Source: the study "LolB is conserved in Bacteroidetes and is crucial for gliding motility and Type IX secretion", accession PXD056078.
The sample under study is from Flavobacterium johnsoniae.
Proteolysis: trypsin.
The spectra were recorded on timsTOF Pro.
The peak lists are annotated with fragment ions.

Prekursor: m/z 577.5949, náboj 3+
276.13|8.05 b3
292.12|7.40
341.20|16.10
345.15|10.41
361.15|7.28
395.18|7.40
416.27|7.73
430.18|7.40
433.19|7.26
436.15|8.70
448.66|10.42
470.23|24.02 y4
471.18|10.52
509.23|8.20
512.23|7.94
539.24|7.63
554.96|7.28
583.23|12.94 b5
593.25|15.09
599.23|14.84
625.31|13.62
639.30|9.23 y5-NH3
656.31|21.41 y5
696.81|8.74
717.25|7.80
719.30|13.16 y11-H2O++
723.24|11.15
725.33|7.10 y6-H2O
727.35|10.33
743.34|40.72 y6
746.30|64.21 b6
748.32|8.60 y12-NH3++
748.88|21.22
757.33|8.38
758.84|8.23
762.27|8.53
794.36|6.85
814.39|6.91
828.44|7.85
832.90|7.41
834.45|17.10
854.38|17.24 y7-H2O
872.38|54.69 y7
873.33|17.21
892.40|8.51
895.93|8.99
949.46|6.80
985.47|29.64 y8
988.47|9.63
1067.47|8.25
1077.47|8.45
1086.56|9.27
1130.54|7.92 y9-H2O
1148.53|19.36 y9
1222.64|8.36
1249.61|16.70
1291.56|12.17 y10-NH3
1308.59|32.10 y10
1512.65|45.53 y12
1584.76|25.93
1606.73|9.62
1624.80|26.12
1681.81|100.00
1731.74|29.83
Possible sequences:
#1 FAGFC[Carbamidomethyl]YIESWEHGK: 0.99
Monoisotopic mass: 1729.7559 Da | Mass error: +4.0 ppm | Explained intensity: 42% | Backbone bonds with an ion: 9 of 13 | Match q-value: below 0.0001 | Protein match: N-acetylglutamate synthase, GNAT family (SAMN05444388_104144, A0A1M5MEA8) | Position in protein: 60-73 | Order not fixed by the main ion series: F1-A2, E11-K14